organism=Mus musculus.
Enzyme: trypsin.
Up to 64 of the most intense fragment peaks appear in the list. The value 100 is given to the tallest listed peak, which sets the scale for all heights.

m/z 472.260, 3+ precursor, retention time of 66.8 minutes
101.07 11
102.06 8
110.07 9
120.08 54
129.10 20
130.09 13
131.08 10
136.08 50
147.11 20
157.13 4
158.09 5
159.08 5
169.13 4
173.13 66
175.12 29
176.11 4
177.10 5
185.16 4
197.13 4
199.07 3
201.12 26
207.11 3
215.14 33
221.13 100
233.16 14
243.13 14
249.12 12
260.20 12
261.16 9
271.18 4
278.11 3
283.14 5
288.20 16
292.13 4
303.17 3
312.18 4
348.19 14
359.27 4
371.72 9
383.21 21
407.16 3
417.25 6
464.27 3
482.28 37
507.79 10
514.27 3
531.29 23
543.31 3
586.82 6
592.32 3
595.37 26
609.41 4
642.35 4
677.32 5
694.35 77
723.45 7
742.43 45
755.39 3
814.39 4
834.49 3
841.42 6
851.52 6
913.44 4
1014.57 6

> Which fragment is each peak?
147.11 [y1 +K], 260.20 [y2 +L], 359.27 [y3 +V], 609.41 [y5 +HL], 723.45 [y6 +N], 851.52 [y7 +Q], 1014.57 [y8 +Y], 507.79 [y8++], 543.31 [y9++ +A], 586.82 [y10++ +S], 243.13 [b2 +LE], 129.10 [y1-H2O], 130.09 [y1-NH3], 642.35 [y11-H2O++], 215.14 [a2], 101.07 [Q immonium], 102.06 [E immonium], 110.07 [H immonium], 136.08 [Y immonium]

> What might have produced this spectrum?
LESAYQNHLVLK
Assignment confidence: 0.99
Alternatives: n/a

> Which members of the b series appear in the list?
b2.

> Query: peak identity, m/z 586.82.
m/z 586.82, ion y10++, the last 10 residues (SAYQNHLVLK), charge 2+.

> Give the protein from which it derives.
Anoctamin-10 (Ano10, Q8BH79), residues 392 to 403.